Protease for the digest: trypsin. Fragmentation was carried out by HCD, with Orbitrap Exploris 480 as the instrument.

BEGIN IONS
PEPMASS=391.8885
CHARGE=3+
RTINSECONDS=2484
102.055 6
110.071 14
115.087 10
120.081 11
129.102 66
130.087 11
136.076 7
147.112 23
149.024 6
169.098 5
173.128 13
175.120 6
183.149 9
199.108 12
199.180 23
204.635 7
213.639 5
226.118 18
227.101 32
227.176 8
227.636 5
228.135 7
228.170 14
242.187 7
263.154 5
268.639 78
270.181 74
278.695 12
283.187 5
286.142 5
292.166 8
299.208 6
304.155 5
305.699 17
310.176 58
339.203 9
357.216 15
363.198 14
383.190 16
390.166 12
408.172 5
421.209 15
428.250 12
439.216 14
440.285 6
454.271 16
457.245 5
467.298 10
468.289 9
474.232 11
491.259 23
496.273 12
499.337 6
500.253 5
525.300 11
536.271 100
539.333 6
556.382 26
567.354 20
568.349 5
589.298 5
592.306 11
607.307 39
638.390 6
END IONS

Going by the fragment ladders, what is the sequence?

The neutral mass calculated from the precursor m/z 391.8885 and charge 3+ is 1172.644 Da.

y series from the C-terminal end, starting value H2O + H+ (19.018):
y1 147.112: +128.094 = K
y2 310.176: +163.064 = Y
y3 439.216: +129.040 = E
y4 536.271: +97.055 = P
y5 607.307: +71.036 = A
MH+ exceeds the last y ion by 566.34, corresponding to residues left unassigned

b ions read from the N-terminal end; the starting point is a proton (1.007):
b2 228.170: +227.163 = perhaps K + V (order unknown)
b3 357.216: +129.046 = E
b4 454.271: +97.055 = P
b5 567.354: +113.083 = L/I
b6 638.390: +71.036 = A

These singly charged ions give only part of the sequence: [gap 227.163]EPLAPEYK. Any L could be I.

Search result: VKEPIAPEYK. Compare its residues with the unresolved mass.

227.163 Da is VK, whose residues add up to 227.163.
Whole peptide: calculated 1172.644 Da, measured 1172.644.

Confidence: 0.99
Annotation: 147.11 is y1, 310.18 is y2, 439.22 is y3, 536.27 is y4, 268.64 is y4(2+), 607.31 is y5, 304.16 is y5(2+), 228.17 is b2, 357.22 is b3, 454.27 is b4, 227.64 is b4(2+), 567.35 is b5, 638.39 is b6, 129.10 is y1-18, 130.09 is y1-17, 292.17 is y2-18, 421.21 is y3-18, 589.30 is y5-18, 339.20 is b3-18, 169.10 is internal AP, 199.11 is internal EP-28, 227.10 is internal EP, 390.17 is internal PEY, 102.06 is imm. E, 136.08 is imm. Y
Probably co-isolated: KLPQLTQSTR/3 at m/z 391.23, with 175.12 is y1, 242.19 is b2, 363.20 is y3, 467.30 is b4, 491.26 is y4, 592.31 is y5